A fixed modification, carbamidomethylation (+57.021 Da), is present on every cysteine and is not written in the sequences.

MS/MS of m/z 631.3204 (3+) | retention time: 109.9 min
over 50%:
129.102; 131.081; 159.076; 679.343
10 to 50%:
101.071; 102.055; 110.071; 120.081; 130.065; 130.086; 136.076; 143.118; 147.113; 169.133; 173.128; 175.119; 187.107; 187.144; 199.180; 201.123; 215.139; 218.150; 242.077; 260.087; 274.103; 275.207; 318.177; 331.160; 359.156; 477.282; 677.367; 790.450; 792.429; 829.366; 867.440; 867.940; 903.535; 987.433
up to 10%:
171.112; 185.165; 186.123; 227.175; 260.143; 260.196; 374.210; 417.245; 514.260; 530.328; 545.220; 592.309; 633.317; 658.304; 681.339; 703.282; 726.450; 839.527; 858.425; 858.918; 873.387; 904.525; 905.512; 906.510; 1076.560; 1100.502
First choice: SAN(+0.98)GDKEIGNIISDAMKK, probability 0.99
Calculated mass: 1890.9357 Da; Precursor error: +1.9 ppm; Protein's organism: Homo sapiens
Identified fragments: 102.055 (imm E); 129.102 (y1-H2O+); 130.086 (y1-NH3+); 131.081 (a2+); 143.118 (internal-IG-CO); 147.113 (y1+); 159.076 (b2+); 171.112 (internal-IG); 173.128 (internal-IS-CO); 199.180 (internal-II-CO); 201.123 (internal-IS); 227.175 (internal-II); 260.143 (internal-MK); 274.103 (b3+); 275.207 (y2+); 477.282 (y4+); 592.309 (y5+); 679.343 (y6+); 703.282 (b7+); 792.429 (y7+); 858.425 (y16-H2O++); 858.918 (y16-NH3++); 867.440 (y16++); 867.940 (y16++ iso1); 873.387 (b9+); 905.512 (y8+); 987.433 (b10+); 1076.560 (y10+); 1100.502 (b11+)

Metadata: The sample was sourced from Homo sapiens. Experimental condition: strain: primary erythroid progenitor (CFU-E) cells; material: whole cell lysate; clinical group: healthy donor; treatment: unstimulated, growth factor deprived; method: label-free LC-MS/MS, Q Exactive. Acquired with HCD fragmentation.